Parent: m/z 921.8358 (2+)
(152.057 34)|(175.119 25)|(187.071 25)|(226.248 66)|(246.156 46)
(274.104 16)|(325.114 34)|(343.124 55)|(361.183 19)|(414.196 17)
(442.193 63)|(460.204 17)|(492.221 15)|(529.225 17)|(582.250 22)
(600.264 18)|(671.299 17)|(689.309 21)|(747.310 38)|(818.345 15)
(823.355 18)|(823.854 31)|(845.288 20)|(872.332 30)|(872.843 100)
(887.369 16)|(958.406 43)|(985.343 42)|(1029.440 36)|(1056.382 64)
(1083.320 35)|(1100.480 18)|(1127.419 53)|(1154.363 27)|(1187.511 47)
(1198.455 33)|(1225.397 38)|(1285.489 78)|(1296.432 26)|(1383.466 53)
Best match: DASSVSAAAS[Phospho]AGS[Phospho]EMDAR
Chance of being right: 99%
Modified residues: phosphorylation on S10 and phosphorylation on S13; Elemental formula: C64H109N21O36P2S; Precursor mass error: +1.7 ppm; Intensity explained: 70%
Ion assignments: 175.12 (y1); 187.07 (b2); 246.16 (y2); 274.10 (b3); 343.12 (b4-H2O); 361.18 (y3); 442.19 (b5-H2O); 460.20 (b5); 492.22 (y4); 529.23 (b6-H2O); 600.26 (b7-H2O); 671.30 (b8-H2O); 689.31 (b8); 747.31 (y7-H3PO4); 818.35 (y8-H3PO4); 845.29 (y7); 872.84 (precursor-H3PO4²⁺); 985.34 (y9-H3PO4); 1056.38 (y10-H3PO4); 1083.32 (y9); 1127.42 (y11-H3PO4); 1154.36 (y10); 1198.46 (y12-H3PO4); 1225.40 (y11); 1285.49 (y13-H3PO4); 1296.43 (y12); 1383.47 (y13)

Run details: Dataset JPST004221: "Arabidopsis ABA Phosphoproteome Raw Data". Sample: Arabidopsis thaliana. The sample: strain: Col-0; genotype: wild type; material: root; treatment: abscisic acid (ABA); dose: 50 µM; time: 0 min; extract: phosphopeptide enrichment (HAMMOC). The peptides come from proteins digested with trypsin. Instrument: Q Exactive (fragmentation by HCD).